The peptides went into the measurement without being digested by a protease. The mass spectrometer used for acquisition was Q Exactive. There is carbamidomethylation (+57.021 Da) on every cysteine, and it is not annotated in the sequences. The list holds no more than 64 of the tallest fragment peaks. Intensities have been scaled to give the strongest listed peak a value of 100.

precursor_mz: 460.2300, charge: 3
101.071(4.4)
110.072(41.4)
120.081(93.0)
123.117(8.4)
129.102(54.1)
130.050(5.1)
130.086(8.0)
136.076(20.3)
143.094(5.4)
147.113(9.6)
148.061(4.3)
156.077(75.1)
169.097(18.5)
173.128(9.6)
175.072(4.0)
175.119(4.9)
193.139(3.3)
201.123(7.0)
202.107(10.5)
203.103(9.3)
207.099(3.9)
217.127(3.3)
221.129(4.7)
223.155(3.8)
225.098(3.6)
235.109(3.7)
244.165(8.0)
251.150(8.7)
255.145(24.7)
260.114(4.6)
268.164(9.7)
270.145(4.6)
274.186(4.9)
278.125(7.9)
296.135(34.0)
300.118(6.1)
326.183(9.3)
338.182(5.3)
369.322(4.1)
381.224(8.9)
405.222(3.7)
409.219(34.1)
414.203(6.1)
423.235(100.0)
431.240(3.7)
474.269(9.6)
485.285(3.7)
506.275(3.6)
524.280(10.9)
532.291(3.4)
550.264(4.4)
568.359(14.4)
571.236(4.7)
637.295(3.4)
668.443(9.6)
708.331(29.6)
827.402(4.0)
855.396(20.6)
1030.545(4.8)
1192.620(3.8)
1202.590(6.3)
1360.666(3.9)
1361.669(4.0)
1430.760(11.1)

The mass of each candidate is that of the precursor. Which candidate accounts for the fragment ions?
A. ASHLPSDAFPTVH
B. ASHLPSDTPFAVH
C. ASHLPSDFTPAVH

C = ASHLPSDFTPAVH. The b and y ions that match come to 6 for A, 7 for B and 10 for C.

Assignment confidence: near certain
Fragment matches: Imm-H 110.072; Imm-F 120.081; y1 156.077; internal PA 169.097; internal HL-CO 223.155; internal SH 225.098; internal HL 251.150; y2 255.145; internal PAV 268.164; internal TPA 270.145; b3-H2O 278.125; b3 296.135; internal PSD 300.118; y3 326.183; internal SHL 338.182; a4 381.224; y4-H2O 405.222; b4 409.219; y4 423.235; b5 506.275; y5 524.280; b7 708.331; a8 827.402; b8 855.396; y11-H2O 1202.590